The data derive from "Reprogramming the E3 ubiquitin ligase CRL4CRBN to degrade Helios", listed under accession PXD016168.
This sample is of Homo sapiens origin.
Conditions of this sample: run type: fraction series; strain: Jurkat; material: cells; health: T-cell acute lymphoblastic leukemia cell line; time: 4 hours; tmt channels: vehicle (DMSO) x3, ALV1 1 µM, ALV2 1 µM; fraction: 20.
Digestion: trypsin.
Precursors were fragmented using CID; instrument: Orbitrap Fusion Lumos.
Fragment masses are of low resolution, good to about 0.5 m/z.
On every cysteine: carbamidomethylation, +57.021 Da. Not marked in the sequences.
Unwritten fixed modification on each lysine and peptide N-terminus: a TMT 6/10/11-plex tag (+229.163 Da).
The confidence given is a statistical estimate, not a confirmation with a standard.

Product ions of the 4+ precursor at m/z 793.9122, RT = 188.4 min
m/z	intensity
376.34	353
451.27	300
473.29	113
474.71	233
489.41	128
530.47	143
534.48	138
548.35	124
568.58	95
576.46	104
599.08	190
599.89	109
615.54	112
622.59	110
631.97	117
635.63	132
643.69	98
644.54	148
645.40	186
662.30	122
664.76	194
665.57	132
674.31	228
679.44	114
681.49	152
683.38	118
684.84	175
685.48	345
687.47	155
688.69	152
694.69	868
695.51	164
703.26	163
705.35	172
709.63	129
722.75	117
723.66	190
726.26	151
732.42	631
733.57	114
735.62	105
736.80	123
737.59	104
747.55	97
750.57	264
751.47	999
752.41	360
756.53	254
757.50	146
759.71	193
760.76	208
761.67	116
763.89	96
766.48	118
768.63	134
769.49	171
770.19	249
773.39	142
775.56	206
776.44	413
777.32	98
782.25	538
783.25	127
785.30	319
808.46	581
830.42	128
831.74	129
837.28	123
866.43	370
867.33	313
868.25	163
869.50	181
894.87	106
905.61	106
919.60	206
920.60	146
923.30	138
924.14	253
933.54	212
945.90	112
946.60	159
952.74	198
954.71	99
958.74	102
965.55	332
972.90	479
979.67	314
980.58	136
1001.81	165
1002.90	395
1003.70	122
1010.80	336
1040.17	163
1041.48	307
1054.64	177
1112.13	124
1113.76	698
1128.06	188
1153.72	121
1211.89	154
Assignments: 751.47 = y7; 376.34 = y7²⁺; 866.43 = y8; 979.67 = y9; 837.28 = y15²⁺; 905.61 = y16²⁺; 1010.80 = y18²⁺; 685.48 = b4; 756.53 = b5; 919.60 = b6; 1153.72 = b8; 972.90 = b15²⁺; 1041.48 = b16²⁺; 694.69 = b16³⁺; 732.42 = b17³⁺; 1211.89 = b19²⁺; 808.46 = b19³⁺; 752.41 = y7 isotope; 757.50 = b5 isotope; 920.60 = b6 isotope; 980.58 = y9 isotope
Proposed sequence: IQVDAYFSPIHSQLDHLLDPSSFTGR
Certainty: 95%
Other possibilities: -
Modified residues: only the fixed ones
Molecular formula: C141[13C]4H219N36[15N]O43
Error: +0.2 ppm
Bond coverage: 11 of 25
Species: Homo sapiens
Precursor neutral mass: 3171.620 Da
Order not fixed by the main ion series: I1-D4, F7-S8, P9-I10, S12-D15, P20-R26